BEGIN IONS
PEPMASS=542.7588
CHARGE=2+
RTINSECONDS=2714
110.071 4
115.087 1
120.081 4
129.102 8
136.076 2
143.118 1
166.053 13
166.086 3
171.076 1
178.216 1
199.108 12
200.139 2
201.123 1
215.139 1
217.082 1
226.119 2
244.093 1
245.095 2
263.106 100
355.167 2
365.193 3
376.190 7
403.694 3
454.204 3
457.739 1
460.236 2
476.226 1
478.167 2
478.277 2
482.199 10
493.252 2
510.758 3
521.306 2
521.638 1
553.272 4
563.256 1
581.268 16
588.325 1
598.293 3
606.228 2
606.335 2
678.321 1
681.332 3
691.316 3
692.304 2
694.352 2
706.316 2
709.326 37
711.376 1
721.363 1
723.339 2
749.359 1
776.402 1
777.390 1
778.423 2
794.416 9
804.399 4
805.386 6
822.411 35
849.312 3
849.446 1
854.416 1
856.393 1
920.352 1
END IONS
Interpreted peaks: y1 (166.053) | y2 (263.106) | y3 (376.190) | b2 (217.082) | b4 (482.199) | b5 (581.268) | b6 (709.326) | b6^2+ (355.167) | b7 (822.411) | b8^2+ (460.236) | y2-CH4SO (199.108) | y2-H2O (245.095) | b5-H2O (563.256) | b6-H2O (691.316) | b6-NH3 (692.304) | b7-H2O (804.399) | b7-NH3 (805.386) | a4 (454.204) | a5 (553.272) | a6 (681.332) | a7 (794.416) | parent-CH4SO^2+ (510.758) | internal DQ (244.093) | internal QHV (365.193) | internal HVQL (478.277) | internal QHVQ (493.252) | H immonium (110.071)
Proposed peptide: TDQHVQLPM[+15.9949]
Confidence: very high, 99%
PTMs: oxidation on M9
Theoretical neutral mass: 1083.5019 Da
Share of listed intensity explained: 81%
Bond coverage: 6 of 8
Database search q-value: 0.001
Order not fixed by the main ion series: T1-D2, Q3-H4

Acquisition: The sample under study is from Homo sapiens. Recorded for this sample: extract: HLA-I bound peptides (immunoprecipitation). Enzyme field: none; sample not digested. Fragmentation by HCD; spectra measured on Orbitrap Fusion Lumos.